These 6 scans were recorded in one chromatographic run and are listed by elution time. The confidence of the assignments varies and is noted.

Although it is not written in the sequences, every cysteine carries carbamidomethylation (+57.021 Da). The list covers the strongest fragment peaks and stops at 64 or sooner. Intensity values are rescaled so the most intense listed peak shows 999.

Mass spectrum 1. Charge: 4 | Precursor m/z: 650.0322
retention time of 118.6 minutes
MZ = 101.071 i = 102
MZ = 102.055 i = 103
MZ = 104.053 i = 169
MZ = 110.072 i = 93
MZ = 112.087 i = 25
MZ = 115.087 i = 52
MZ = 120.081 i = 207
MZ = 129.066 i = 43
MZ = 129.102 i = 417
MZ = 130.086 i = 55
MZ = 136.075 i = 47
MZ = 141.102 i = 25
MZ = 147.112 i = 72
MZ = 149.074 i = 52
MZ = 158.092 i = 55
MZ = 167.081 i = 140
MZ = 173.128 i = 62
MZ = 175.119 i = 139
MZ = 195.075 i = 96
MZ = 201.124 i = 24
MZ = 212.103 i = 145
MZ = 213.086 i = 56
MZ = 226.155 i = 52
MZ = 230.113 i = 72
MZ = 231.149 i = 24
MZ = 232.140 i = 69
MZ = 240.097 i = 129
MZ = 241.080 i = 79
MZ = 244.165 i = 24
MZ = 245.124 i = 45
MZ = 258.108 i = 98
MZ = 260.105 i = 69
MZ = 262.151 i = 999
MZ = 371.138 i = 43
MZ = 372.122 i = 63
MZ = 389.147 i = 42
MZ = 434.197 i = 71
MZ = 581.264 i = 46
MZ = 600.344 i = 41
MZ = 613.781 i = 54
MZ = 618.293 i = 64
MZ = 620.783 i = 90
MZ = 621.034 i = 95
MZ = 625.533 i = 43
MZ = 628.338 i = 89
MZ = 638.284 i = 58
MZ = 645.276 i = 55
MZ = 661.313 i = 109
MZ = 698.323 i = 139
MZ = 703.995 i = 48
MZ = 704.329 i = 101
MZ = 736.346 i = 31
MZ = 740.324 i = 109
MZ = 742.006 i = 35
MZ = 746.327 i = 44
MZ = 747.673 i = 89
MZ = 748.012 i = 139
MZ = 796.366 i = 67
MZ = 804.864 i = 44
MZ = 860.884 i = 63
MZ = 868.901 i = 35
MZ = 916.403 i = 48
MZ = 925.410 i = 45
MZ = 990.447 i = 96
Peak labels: 175.119 -> y1 +R; 262.151 -> y2 +S; 434.197 -> y4 +GD; 581.264 -> y5 +F; 638.284 -> y6 +G; 613.781 -> y12²⁺; 258.108 -> b2 +QE; 389.147 -> b3 +M; 158.092 -> y1-NH3; 245.124 -> y2-NH3; 240.097 -> b2-H2O; 241.080 -> b2-NH3; 371.138 -> b3-H2O; 372.122 -> b3-NH3; 101.071 -> a1; 230.113 -> a2; 645.276 -> precursor-H2O⁴⁺; 260.105 -> internal-MQ; 102.055 -> immonium E; 104.053 -> immonium M; 112.087 -> immonium R-NH3; 120.081 -> immonium F
Possible sequences:
1. QEMQEVQSSRS[+79.9663]GRGGNFGFGDSR picked at isotope +1 30%
2. QEMQEVQSS[+79.9663]RSGRGGNFGFGDSR picked at isotope +1 30%
3. QEMQEVQS[+79.9663]SRSGRGGNFGFGDSR picked at isotope +1 30%
Localization is not certain.
Source protein: Heterogeneous nuclear ribonucleoproteins A2/B1 (HNRNPA2B1, P22626)

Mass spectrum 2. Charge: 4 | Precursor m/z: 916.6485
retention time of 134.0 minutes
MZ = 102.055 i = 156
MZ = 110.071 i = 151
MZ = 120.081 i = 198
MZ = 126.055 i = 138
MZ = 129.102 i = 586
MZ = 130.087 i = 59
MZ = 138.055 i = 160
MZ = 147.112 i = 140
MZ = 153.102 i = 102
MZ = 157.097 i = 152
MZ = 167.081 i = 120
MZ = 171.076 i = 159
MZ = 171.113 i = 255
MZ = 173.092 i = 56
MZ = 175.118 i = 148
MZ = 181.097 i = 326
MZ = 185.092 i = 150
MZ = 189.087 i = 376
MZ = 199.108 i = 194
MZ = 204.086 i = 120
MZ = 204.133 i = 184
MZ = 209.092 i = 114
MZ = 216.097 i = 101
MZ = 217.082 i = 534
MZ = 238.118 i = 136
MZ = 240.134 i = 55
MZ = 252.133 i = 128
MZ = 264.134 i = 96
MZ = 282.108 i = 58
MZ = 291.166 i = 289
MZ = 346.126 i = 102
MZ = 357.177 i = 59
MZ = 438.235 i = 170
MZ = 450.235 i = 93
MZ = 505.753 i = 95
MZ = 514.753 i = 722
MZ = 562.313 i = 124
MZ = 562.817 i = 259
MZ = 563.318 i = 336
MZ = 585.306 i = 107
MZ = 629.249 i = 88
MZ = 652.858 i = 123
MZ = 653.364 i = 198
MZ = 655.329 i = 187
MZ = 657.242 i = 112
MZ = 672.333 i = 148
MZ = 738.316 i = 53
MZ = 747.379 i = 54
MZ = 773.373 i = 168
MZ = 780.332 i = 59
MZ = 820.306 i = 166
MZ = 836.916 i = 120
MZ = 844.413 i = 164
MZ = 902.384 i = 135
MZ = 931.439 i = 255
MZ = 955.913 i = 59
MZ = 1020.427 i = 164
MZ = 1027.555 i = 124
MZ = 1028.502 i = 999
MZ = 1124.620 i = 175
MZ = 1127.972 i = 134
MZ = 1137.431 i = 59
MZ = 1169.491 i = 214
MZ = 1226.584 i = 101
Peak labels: 147.112 -> y1 +K; 204.133 -> y2 +G; 291.166 -> y3 +S; 438.235 -> y4 +F; 585.306 -> y5 +F; 672.333 -> y6 +S; 773.373 -> y7 +T; 844.413 -> y8 +A; 931.439 -> y9 +S; 1028.502 -> y10 +P; 514.753 -> y10²⁺; 1226.584 -> y12 +PT; 217.082 -> b2 +SE; 346.126 -> b3 +E; 657.242 -> b6 +SSH; 820.306 -> b7 +Y; 1137.431 -> b10 +STE; 955.913 -> b17²⁺; 1020.427 -> b18²⁺ +E; 1127.972 -> b20²⁺ +SQ; 129.102 -> y1-H2O; 130.087 -> y1-NH3; 505.753 -> y10-H2O²⁺; 655.329 -> y13-H3PO4²⁺; 1169.491 -> b21-H3PO4²⁺; 189.087 -> a2; 629.249 -> a6; 157.097 -> internal-PS-CO; 167.081 -> internal-PS-H2O; 171.113 -> internal-PT-CO; 173.092 -> internal-TA; 181.097 -> internal-PT-H2O; 185.092 -> internal-PS; 199.108 -> internal-PT; 216.097 -> internal-SQ; 357.177 -> internal-TPSA; 102.055 -> immonium E; 110.071 -> immonium H; 120.081 -> immonium F
Possible sequences:
1. SEESSHYSTEKESEKTAESQT[+79.9663]PTPSATSFFSGK picked at isotope +2 95%
Bonds covered: 19 of 32
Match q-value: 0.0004
Source protein: Double-stranded RNA-specific adenosine deaminase (ADAR, P55265)
Order taken from the database: S1-E2, S4-H6, S8-E10, K11-A17, S19-Q20, P22-T23

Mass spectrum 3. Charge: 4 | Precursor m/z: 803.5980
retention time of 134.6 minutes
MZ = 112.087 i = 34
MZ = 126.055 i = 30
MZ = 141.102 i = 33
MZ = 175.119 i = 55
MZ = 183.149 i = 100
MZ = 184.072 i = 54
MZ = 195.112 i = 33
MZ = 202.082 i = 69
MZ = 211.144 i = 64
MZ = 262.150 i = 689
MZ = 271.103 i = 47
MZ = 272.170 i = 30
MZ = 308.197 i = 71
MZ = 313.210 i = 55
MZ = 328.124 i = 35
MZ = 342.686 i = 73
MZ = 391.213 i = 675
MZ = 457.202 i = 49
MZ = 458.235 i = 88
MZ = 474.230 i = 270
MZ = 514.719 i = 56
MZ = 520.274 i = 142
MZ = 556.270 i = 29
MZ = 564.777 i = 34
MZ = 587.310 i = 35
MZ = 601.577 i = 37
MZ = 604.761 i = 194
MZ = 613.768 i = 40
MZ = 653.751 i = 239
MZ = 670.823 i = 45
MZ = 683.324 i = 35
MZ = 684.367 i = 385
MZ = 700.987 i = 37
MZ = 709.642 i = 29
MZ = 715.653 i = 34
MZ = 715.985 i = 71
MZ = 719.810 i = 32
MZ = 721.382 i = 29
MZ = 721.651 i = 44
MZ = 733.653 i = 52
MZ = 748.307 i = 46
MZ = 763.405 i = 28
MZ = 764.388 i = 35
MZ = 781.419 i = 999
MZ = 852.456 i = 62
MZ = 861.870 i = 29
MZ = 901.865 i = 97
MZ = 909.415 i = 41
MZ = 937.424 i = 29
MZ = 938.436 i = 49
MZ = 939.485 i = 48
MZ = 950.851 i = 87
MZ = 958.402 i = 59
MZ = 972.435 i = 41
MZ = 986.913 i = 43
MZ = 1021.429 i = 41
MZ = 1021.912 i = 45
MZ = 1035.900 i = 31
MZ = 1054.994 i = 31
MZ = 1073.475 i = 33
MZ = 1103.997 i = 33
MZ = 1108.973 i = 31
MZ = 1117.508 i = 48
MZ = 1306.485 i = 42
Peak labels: no assignments
Possible sequences: none found

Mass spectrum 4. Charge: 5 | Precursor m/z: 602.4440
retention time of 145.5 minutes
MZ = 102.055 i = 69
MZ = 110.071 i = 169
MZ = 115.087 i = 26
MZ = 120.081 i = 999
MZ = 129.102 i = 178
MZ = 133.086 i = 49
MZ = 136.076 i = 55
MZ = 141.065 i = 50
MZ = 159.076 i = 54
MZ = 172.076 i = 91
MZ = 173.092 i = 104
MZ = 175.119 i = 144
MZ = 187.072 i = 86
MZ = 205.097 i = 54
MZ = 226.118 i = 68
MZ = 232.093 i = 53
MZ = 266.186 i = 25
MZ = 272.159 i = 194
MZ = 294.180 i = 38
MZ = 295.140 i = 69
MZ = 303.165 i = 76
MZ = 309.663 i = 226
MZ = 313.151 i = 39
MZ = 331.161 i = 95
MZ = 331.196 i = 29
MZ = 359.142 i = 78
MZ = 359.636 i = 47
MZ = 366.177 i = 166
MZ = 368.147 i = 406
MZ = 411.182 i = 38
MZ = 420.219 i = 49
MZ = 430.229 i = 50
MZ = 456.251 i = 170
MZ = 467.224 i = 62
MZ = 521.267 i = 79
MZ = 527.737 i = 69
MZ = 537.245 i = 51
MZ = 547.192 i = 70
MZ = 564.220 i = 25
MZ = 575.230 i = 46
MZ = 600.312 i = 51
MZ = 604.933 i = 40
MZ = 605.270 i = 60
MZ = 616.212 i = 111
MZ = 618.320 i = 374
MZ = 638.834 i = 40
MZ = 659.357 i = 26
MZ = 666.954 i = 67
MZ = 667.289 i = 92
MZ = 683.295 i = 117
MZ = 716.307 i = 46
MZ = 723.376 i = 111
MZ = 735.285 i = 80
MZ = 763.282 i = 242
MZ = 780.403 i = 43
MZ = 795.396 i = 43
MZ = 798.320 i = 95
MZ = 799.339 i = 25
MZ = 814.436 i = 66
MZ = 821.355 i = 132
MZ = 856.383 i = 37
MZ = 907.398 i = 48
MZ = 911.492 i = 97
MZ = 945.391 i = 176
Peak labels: 175.119 -> y1 +R; 467.224 -> y3 +YE; 683.295 -> y5 +SE; 798.320 -> y6 +D; 945.391 -> y7 +F; 537.245 -> y8²⁺ +K; 856.383 -> y13²⁺; 604.933 -> y14³⁺ +T; 666.954 -> y16³⁺ +GE; 547.192 -> b4; 616.212 -> b5-H3PO4; 763.282 -> b6-H3PO4; 102.055 -> immonium E; 110.071 -> immonium H; 120.081 -> immonium F; 136.076 -> immonium Y; 605.270 -> y14³⁺ M+1; 667.289 -> y16³⁺ M+1
Possible sequences:
1. CRDDS[+79.9663]FFGETSHNYHKFDSEYER picked at isotope +2 85%
2. CRDDSFFGETS[+79.9663]HNYHKFDSEYER picked at isotope +2 5%
Localization is not certain.
Bonds covered: 10 of 22
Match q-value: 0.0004
Source protein: Matrin-3 (MATR3, P43243)
Order taken from the database: C1-D4, S5-F7, G8-E9, S11-H15, S19-E20, Y21-E22

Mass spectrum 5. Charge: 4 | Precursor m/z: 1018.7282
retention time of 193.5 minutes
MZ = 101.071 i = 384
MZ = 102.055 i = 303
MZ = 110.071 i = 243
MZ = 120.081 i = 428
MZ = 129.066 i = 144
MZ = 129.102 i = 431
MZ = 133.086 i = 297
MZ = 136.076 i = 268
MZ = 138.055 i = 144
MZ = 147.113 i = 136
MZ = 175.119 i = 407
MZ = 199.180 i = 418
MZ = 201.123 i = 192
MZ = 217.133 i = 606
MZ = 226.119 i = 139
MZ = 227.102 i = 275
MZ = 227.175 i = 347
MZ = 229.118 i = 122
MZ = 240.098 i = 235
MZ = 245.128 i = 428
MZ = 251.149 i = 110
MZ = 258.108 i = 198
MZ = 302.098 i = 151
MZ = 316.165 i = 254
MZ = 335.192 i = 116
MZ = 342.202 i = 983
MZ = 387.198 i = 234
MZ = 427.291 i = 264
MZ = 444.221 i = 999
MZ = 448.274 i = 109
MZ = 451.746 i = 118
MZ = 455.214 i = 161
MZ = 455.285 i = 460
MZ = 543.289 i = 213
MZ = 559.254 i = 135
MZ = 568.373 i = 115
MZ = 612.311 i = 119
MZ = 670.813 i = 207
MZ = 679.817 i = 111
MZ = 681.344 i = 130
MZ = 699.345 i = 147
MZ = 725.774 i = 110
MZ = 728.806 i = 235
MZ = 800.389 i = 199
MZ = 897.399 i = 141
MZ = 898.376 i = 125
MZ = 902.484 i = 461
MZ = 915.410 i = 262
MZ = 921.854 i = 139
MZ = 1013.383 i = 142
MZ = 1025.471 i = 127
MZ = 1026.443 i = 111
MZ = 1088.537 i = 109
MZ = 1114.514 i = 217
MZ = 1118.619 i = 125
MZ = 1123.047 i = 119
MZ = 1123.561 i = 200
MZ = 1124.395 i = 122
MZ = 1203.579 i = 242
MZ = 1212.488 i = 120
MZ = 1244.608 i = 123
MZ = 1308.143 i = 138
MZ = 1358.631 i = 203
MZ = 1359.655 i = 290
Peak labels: 175.119 -> y1 +R; 387.198 -> y3 +PD; 444.221 -> y4 +G; 543.289 -> y5 +V; 898.376 -> y8 +TSS[+79.9663]; 1013.383 -> y9 +D; 1212.488 -> y11 +AQ; 728.806 -> y13²⁺ +PF; 227.175 -> b2 +IL; 342.202 -> b3 +D; 455.285 -> b4 +I; 568.373 -> b5 +L; 1123.047 -> b20²⁺; 1308.143 -> b23²⁺ +LEQ; 612.311 -> y6-H3PO4; 699.345 -> y7-H3PO4; 800.389 -> y8-H3PO4; 915.410 -> y9-H3PO4; 1114.514 -> y11-H3PO4; 1358.631 -> y13-H3PO4; 679.817 -> y13-H3PO4²⁺; 199.180 -> a2; 427.291 -> a4; 201.123 -> internal-LD-CO; 217.133 -> internal-PF-CO; 226.119 -> internal-QP; 227.102 -> internal-EP; 229.118 -> internal-LD; 240.098 -> internal-EQ-H2O; 245.128 -> internal-PF; 258.108 -> internal-EQ; 316.165 -> internal-PFA; 559.254 -> internal-PFAQD; 101.071 -> immonium Q; 102.055 -> immonium E; 120.081 -> immonium F
Possible sequences:
1. ILDILGETCKSEPVKEESSELEQPFAQDTSS[+79.9663]VGPDR picked at isotope +1 75%
2. ILDILGETCKSEPVKEESSELEQPFAQDTS[+79.9663]SVGPDR picked at isotope +1 15%
Localization is not certain.

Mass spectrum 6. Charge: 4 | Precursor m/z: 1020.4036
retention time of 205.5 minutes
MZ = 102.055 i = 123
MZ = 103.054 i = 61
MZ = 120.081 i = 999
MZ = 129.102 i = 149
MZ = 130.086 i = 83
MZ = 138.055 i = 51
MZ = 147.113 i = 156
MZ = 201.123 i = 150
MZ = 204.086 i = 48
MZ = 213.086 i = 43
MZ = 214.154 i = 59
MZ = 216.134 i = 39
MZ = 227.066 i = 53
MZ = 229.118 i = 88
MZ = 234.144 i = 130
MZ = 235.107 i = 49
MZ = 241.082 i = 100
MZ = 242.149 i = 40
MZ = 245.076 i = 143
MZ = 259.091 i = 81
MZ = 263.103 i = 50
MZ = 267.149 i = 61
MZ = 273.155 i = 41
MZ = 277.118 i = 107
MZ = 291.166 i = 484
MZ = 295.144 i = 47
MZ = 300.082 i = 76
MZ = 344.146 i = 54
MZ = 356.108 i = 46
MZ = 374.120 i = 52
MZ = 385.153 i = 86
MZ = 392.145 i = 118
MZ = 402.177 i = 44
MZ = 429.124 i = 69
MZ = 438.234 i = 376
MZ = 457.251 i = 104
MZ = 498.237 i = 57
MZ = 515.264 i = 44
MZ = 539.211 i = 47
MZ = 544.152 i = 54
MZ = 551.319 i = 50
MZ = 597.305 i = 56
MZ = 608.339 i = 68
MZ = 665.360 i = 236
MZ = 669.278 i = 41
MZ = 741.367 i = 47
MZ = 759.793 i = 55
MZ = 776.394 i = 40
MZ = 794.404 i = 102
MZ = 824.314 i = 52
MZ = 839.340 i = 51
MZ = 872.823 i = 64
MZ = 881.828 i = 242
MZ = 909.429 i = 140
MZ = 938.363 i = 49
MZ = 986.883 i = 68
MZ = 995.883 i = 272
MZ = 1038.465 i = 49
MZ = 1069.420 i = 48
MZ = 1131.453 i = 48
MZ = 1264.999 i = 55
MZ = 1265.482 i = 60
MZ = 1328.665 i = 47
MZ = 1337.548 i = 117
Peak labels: 147.113 -> y1 +K; 234.144 -> y2 +S; 291.166 -> y3 +G; 438.234 -> y4 +F; 551.319 -> y5 +L; 608.339 -> y6 +G; 665.360 -> y7 +G; 794.404 -> y8 +E; 909.429 -> y9 +D; 1038.465 -> y10 +E; 259.091 -> b2 +EE; 1131.453 -> b9; 759.793 -> b12²⁺ +EEE; 824.314 -> b13²⁺ +E; 881.828 -> b14²⁺ +D; 938.363 -> b15²⁺ +I; 995.883 -> b16²⁺ +D; 1069.420 -> b17²⁺ +F; 129.102 -> y1-H2O; 130.086 -> y1-NH3; 216.134 -> y2-H2O; 273.155 -> y3-H2O; 776.394 -> y8-H2O; 1337.548 -> y13-H3PO4; 669.278 -> y13-H3PO4²⁺; 241.082 -> b2-H2O; 872.823 -> b14-H2O²⁺; 986.883 -> b16-H2O²⁺; 102.055 -> a1; 201.123 -> internal-DI-CO; 227.066 -> internal-DE-H2O; 229.118 -> internal-DI; 235.107 -> internal-DF-CO; 245.076 -> internal-DE; 263.103 -> internal-DF; 267.149 -> internal-FF-CO; 277.118 -> internal-FE; 295.144 -> internal-FF; 344.146 -> internal-DID; 356.108 -> internal-DEE-H2O; 374.120 -> internal-DEE; 392.145 -> internal-FED; 539.211 -> internal-DFFE; 120.081 -> immonium F
Possible sequences:
1. EEERKDDNDEEEEDIDFFEDIDS[+79.9663]DEDEGGLFGSK picked at isotope +2 99%
Bonds covered: 18 of 33
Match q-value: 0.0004
Source protein: U3 small nucleolar ribonucleoprotein protein MPP10 (MPHOSPH10, O00566)
Order taken from the database: E3-D9, F18-D24

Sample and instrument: The biological material was derived from Homo sapiens. Phosphoproteomics of human multiple myeloma cell lines to study RAS-related signaling. Here two lines, MM.1S and AMO-1, are profiled in three biological replicates each, label-free. The sample: health: multiple myeloma; strain: AMO-1; extract: phosphopeptide enrichment (Fe3+-IMAC). Digest: trypsin. The mass spectrometer used was Q Exactive Plus, with HCD as the fragmentation method.